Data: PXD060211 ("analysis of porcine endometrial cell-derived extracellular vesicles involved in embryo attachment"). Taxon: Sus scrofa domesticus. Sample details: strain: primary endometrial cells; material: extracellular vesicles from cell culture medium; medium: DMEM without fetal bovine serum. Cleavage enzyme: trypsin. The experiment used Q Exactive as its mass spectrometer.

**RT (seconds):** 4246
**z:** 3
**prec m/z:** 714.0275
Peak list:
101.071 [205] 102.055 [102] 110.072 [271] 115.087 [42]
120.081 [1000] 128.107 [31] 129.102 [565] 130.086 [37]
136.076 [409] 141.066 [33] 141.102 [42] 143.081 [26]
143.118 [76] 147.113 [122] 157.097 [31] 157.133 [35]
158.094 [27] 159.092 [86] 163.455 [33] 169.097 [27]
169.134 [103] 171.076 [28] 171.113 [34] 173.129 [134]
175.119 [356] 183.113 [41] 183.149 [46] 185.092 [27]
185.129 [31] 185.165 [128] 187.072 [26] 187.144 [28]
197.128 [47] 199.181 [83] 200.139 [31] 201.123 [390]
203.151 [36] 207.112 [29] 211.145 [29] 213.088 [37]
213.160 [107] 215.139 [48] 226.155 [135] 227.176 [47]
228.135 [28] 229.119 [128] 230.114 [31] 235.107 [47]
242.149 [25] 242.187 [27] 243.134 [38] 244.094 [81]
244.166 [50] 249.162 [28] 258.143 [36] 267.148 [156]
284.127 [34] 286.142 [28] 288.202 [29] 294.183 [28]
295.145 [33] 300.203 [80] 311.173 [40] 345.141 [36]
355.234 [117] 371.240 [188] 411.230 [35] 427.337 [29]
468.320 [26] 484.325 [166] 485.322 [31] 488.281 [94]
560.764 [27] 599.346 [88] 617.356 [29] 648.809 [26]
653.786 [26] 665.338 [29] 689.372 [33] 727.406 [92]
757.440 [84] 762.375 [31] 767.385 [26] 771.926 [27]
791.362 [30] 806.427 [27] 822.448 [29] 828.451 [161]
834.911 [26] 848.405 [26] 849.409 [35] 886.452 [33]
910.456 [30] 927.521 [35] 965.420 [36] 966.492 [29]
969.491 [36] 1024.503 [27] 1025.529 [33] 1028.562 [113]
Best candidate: VTDQSLSM(ox)SFTVTQDIPVR
Assignment confidence: very high
Close rivals: none
Mass error: +4.1 ppm
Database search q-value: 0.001
Measured neutral mass: 2139.061 Da
Residues the ladder does not order: V1-T2, D3-S9, P17-V18
Peak labels: immonium F at 120.081, b2+ at 201.123, y1+ at 175.119, immonium Q at 101.071, y3+ at 371.240, y4+ at 484.325, y7+ at 828.451, a2+ at 173.129, y9+ at 1028.562, y6+ at 727.406, y5+ at 599.346, b2-H2O+ at 183.113, b9+ at 965.420, internal-TDQ at 345.141, y8+ at 927.521, y1-NH3+ at 158.094